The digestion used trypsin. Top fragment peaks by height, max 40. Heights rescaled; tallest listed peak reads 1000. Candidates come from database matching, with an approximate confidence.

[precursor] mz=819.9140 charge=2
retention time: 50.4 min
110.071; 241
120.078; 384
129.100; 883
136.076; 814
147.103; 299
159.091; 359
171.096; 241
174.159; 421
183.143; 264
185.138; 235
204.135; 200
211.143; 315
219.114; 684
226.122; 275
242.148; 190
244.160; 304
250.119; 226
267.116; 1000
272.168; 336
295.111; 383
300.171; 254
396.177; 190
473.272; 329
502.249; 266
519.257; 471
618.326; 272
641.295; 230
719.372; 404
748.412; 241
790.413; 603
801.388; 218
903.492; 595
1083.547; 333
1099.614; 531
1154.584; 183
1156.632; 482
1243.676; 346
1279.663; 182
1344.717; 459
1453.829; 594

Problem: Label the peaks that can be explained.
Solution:
- y2+ +GK, 204.135
- y4+ +WE, 519.257
- y5+ +V, 618.326
- y6+ +T, 719.372
- y7+ +A, 790.413
- y8+ +L, 903.492
- y10+ +PV, 1099.614
- y11+ +G, 1156.632
- y12+ +S, 1243.676
- y13+ +T, 1344.717
- b2+ +YM, 295.111
- a2+, 267.116
- imm(Y), 136.076
- imm(W), 159.091

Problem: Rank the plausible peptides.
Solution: YMTSGPVLATVWEGK [99%]

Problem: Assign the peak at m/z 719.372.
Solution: m/z 719.372: y6+, the last 6 residues (TVWEGK), charge 1+.

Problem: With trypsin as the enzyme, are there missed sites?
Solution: Missed sites: 0.

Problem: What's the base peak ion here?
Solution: At m/z 267.116: a2+, corresponding to the first 2 residues (YM), charge 1+, minus CO.